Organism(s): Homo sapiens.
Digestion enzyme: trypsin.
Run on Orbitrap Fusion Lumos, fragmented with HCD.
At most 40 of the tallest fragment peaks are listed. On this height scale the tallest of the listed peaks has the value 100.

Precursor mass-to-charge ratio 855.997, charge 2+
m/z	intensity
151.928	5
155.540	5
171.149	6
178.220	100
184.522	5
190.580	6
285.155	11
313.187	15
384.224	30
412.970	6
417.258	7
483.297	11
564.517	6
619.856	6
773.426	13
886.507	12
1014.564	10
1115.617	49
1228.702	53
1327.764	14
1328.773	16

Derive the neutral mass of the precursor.
1709.979 Da, i.e. (m/z − 1.00728) × 2.

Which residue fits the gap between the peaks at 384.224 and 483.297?
Gap of 99.073 observed, consistent with residue mass 99.068 for valine (V).

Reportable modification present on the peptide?
Yes - a diglycine remnant of ubiquitin on K13.

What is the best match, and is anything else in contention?
VVNAVLTQIDQIK[GG]R (firm, 99%)

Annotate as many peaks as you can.
a2+ at 171.149, int. VNA at 285.155, b3+ at 313.187, b4+ at 384.224, y2+ at 417.258, b5+ at 483.297, y5+ at 773.426, y6+ at 886.507, y7+ at 1014.564, y8+ at 1115.617, y9+ at 1228.702, y10+ at 1327.764, y10+ M+1 at 1328.773